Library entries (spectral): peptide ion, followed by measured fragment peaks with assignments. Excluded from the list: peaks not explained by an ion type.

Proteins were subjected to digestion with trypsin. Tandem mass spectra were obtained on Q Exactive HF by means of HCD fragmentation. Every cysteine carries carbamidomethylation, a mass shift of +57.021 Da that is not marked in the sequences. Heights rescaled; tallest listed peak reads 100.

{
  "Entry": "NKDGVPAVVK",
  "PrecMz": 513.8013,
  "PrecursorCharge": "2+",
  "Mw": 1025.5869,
  "moz": [129.102, 130.086, 147.113, 226.119, 228.171, 243.145, 246.181, 341.144, 345.250, 358.170, 669.430, 682.356, 781.428, 784.458],
  "intensity": [100, 11, 22, 12, 2, 5, 11, 2, 3, 4, 8, 3, 3, 15],
  "ion": ["y1-H2O", "y1-NH3", "y1", "b2-NH3", "y2-H2O", "b2", "y2", "b3-NH3", "y3", "b3", "y7", "b7", "b8", "y8"]
}
ID confidence: high, 99%

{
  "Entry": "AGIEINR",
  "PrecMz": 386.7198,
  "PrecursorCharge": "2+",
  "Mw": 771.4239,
  "moz": [129.066, 158.093, 175.119, 272.135, 289.162, 402.246, 513.280, 531.288, 644.371, 701.393],
  "intensity": [23, 12, 100, 15, 9, 39, 10, 97, 14, 24],
  "ion": ["b2", "y1-NH3", "y1", "y2-NH3", "y2", "y3", "y4-H2O", "y4", "y5", "y6"]
}
ID confidence: fairly high, 90%
Alternatives: AGLEINR - very low, 5%